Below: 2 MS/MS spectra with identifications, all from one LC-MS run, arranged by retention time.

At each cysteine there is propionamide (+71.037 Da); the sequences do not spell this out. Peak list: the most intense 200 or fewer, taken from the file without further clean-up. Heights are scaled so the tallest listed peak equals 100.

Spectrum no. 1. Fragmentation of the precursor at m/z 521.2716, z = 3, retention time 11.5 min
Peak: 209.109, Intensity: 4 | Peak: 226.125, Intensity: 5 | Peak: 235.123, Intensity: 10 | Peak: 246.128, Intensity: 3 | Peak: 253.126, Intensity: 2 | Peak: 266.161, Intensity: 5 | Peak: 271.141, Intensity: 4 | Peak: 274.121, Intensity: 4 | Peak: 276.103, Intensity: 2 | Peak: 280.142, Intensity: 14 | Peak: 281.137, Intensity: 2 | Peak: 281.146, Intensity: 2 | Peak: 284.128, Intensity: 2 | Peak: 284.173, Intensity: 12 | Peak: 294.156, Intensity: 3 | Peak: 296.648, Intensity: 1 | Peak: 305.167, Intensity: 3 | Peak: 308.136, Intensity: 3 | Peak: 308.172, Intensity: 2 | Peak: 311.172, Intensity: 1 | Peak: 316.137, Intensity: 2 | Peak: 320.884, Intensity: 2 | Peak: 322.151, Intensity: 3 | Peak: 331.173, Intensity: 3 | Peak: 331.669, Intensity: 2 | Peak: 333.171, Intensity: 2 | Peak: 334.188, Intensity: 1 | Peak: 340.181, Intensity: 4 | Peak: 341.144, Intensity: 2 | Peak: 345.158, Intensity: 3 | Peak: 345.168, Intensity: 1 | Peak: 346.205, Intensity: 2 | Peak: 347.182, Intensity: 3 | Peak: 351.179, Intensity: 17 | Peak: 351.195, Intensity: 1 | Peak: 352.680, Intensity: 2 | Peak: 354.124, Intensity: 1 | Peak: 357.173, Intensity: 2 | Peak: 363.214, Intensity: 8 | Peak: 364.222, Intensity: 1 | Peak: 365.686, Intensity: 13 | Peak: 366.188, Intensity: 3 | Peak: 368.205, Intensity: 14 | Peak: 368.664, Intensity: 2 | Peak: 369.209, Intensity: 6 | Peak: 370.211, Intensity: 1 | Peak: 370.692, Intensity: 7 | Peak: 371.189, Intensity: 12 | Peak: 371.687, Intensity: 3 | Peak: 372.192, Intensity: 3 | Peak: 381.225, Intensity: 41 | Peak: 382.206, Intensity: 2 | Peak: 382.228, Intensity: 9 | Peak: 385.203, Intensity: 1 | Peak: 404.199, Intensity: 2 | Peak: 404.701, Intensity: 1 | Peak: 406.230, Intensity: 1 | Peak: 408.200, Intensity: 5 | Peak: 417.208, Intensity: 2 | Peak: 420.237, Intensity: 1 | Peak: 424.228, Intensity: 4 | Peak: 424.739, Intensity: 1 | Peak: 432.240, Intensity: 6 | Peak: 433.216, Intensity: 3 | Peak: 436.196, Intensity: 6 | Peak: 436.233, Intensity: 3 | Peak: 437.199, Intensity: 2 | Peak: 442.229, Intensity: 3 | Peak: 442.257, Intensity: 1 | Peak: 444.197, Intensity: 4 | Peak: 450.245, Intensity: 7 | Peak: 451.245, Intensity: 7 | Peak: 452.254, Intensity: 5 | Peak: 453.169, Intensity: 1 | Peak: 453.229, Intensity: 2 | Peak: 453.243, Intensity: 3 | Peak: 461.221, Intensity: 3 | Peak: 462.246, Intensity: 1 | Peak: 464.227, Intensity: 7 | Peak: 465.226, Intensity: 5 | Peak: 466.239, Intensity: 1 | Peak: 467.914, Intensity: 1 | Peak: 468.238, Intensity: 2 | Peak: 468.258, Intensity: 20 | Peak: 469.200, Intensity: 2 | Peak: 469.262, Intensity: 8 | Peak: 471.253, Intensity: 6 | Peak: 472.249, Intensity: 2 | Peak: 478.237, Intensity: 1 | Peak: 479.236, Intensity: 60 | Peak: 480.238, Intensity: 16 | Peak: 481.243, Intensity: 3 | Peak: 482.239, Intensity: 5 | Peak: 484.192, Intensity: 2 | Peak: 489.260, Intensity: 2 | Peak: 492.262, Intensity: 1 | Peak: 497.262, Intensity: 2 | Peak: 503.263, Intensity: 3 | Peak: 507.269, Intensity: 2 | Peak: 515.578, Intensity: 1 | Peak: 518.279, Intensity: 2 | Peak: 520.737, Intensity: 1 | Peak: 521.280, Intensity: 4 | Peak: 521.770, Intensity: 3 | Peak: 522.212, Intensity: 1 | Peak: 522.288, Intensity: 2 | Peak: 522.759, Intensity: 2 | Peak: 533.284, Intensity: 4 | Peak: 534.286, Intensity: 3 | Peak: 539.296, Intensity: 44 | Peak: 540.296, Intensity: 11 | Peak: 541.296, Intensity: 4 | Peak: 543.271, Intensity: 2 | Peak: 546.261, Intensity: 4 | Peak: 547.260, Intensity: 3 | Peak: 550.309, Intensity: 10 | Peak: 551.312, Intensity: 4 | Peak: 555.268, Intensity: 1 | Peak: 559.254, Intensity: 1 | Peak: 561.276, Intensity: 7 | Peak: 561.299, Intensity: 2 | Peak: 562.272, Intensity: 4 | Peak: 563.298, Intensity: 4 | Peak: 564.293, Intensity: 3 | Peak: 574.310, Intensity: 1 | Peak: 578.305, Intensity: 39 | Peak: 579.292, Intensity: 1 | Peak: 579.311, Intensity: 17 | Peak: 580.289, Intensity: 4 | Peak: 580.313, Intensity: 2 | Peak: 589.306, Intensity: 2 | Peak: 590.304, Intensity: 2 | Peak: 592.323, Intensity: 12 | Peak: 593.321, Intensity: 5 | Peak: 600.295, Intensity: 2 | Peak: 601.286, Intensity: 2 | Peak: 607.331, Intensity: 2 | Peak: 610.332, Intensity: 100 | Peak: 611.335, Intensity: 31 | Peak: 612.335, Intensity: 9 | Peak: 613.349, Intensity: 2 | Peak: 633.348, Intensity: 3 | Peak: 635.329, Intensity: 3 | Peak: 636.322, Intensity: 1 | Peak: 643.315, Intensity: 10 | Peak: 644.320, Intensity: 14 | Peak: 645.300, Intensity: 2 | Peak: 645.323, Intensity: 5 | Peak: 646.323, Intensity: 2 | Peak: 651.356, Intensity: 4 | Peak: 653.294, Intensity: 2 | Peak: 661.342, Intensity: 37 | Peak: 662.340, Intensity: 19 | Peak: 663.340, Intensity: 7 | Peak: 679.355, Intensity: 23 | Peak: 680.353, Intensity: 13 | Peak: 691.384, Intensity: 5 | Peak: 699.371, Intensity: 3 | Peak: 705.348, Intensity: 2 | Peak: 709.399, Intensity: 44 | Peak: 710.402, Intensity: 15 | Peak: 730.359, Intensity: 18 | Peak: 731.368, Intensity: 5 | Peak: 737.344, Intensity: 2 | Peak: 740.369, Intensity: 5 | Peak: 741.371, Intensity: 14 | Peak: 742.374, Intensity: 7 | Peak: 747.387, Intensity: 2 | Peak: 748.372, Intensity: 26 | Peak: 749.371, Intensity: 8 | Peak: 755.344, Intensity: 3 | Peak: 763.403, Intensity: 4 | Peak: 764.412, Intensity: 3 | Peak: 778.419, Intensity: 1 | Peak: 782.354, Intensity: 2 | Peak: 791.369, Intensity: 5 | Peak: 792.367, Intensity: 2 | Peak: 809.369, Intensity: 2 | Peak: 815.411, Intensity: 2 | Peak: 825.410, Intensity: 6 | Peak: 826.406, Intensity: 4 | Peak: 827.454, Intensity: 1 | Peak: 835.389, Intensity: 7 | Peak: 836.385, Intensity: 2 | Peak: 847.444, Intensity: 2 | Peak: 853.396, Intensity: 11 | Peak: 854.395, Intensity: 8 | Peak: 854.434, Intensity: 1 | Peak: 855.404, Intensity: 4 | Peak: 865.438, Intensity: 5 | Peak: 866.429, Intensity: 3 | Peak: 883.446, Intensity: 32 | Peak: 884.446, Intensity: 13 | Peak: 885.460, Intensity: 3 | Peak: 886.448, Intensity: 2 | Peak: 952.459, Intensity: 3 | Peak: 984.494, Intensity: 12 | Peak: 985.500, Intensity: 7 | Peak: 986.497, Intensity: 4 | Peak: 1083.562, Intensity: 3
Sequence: AHAAQVTCVAASPHK
ID confidence: firm, 99%
Modifications: only the fixed ones
Calculated monoisotopic mass: 1560.7831 Da
Backbone bonds with an ion: 11 of 14
Assignments: 246.128: int CV-CO, 266.161: y2-H2O, 271.141: int AAQ, 274.121: int CV, 276.103: int TC, 280.142: b3, 281.146: b3 isotope, 284.173: y2, 322.151: int SPH, 331.173: b7-H2O++, 331.669: b7-NH3++, 333.171: b4-H2O, 340.181: b7++, 345.158: int CVA, 351.179: b4, 363.214: y3-H2O, 370.211: int AAQV, 381.225: y3, 382.228: y3 isotope, 408.200: int HAAQ, 433.216: y8-H2O++, 442.229: y8++, 450.245: y4-H2O, 451.245: a5, 461.221: b5-H2O, 468.258: y4, 469.262: y4 isotope, 479.236: b5, 480.238: b5 isotope, 481.243: b5 2nd isotope, 533.284: y10-H2O++, 539.296: y5, 540.296: y5 isotope, 541.296: y5 2nd isotope, 550.309: a6, 551.312: a6 isotope, 561.276: b6-NH3, 578.305: b6, 579.311: b6 isotope, 580.313: b6 2nd isotope, 592.323: y6-H2O, 593.321: y6-H2O isotope, 610.332: y6, 611.335: y6 isotope, 612.335: y6 2nd isotope, 651.356: a7, 661.342: b7-H2O, 662.340: b7-H2O isotope, 663.340: b7-H2O 2nd isotope, 679.355: b7, 680.353: b7 isotope, 691.384: y7-H2O, 709.399: y7, 710.402: y7 isotope, 825.410: a8, 826.406: a8 isotope, 835.389: b8-H2O, 836.385: b8-H2O isotope, 853.396: b8, 854.395: b8 isotope, 855.404: b8 2nd isotope, 865.438: y8-H2O, 866.429: y8-NH3, 883.446: y8, 884.446: y8 isotope, 952.459: b9, 984.494: y9, 985.500: y9 isotope, 986.497: y9 2nd isotope, 1083.562: y10
Looks chimeric with: EGIPPDQQR (2+, m/z 520.27): 546.261: y4, 643.315: y5, 737.344: b7, 740.369: y6

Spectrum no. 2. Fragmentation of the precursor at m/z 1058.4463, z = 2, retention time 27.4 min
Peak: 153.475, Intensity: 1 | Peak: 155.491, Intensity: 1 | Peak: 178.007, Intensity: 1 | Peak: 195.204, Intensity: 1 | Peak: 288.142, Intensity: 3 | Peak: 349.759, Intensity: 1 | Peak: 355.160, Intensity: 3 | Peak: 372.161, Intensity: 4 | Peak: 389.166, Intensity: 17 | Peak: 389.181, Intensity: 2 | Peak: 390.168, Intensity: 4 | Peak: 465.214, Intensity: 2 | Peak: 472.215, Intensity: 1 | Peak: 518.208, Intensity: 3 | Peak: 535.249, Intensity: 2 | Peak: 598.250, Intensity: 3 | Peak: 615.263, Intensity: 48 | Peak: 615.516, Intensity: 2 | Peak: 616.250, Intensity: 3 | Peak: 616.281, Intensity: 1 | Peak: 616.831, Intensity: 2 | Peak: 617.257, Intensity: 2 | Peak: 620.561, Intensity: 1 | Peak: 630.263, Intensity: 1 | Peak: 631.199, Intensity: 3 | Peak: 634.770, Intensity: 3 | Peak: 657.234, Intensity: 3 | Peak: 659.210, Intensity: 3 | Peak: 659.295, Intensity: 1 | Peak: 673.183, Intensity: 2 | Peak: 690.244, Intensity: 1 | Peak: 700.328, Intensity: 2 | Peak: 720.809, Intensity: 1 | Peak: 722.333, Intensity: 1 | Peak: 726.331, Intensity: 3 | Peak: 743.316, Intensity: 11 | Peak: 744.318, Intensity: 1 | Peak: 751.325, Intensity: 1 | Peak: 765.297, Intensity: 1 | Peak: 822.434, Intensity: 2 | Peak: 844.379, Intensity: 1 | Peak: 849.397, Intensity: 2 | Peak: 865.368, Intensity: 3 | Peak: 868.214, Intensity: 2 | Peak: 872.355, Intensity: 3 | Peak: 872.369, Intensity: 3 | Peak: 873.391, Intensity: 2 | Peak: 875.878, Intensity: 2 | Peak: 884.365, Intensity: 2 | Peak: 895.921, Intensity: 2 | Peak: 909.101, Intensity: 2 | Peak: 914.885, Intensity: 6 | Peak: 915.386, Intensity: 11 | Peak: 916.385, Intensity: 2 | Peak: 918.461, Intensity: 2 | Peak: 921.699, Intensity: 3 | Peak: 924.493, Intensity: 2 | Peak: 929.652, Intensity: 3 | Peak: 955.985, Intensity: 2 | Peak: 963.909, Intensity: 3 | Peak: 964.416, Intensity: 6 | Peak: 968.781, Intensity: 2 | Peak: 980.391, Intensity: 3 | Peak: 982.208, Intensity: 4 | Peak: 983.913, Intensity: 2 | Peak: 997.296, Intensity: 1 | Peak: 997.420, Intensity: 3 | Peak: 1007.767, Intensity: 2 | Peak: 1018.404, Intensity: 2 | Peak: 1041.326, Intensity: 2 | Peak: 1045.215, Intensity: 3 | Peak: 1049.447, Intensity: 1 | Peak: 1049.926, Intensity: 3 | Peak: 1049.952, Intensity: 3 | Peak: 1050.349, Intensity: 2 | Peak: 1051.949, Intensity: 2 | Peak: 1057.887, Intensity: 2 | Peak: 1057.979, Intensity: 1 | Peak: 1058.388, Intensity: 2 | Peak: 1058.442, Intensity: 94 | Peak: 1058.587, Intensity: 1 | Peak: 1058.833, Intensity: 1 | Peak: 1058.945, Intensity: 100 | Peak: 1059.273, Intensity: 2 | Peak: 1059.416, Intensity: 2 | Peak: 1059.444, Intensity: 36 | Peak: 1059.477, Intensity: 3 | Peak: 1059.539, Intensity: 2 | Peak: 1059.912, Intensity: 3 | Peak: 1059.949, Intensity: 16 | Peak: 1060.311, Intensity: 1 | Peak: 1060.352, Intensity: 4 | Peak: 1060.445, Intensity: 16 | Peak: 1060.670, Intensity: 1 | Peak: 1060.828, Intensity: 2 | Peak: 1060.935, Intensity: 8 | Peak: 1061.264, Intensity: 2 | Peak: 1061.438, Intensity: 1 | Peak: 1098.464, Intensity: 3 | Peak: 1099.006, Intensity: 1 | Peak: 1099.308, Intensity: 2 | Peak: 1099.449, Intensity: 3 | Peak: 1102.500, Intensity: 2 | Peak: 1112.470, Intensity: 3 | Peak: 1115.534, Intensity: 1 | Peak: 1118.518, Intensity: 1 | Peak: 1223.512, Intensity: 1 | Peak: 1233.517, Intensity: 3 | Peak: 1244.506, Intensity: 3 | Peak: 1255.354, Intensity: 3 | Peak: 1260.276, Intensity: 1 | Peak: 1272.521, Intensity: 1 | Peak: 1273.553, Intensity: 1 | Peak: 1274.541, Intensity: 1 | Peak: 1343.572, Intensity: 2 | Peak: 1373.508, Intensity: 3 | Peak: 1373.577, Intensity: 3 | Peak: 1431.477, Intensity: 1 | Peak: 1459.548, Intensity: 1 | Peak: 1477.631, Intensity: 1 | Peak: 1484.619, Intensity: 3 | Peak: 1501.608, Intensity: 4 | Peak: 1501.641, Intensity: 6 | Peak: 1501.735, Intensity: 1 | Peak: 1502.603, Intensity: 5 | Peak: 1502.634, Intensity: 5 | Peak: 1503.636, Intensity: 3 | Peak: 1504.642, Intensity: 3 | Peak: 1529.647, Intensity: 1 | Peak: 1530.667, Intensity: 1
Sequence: SAEPSDREPECTQPEPTGD
ID confidence: firm, 99%
Modifications: only the fixed ones
Calculated monoisotopic mass: 2114.8699 Da
Backbone bonds with an ion: 9 of 18
Assignments: 355.160: int QPE, 389.166: y4, 390.168: y4 isotope, 518.208: y5, 615.263: y6, 743.316: y7, 744.318: y7 isotope, 751.325: b13++, 844.379: y8, 872.369: b8, 914.885: y16++, 915.386: y16++ isotope, 1018.404: y9, 1049.447: prec-H2O++, 1049.926: prec-NH3++, 1049.952: prec-H2O++ isotope, 1058.442: prec++, 1058.945: prec++ isotope, 1059.444: prec++ 2nd isotope, 1098.464: b10, 1244.506: y11, 1272.521: b11, 1373.577: b12, 1484.619: b13-NH3, 1501.608: b13, 1502.603: b13 isotope, 1529.647: y13

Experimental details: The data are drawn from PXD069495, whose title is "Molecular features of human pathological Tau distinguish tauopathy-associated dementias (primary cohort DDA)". The analysed material came from Homo sapiens. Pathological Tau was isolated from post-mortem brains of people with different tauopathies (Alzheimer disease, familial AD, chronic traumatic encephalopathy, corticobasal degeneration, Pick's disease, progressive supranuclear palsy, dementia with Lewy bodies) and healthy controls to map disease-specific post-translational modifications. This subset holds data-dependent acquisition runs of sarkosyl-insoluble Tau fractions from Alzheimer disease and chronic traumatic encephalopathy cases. Conditions of this sample: material: cerebral cortex; clinical group: chronic traumatic encephalopathy; extract: sarkosyl-insoluble fraction. Protein cleavage by trypsin. For these measurements the instrument was timsTOF Pro.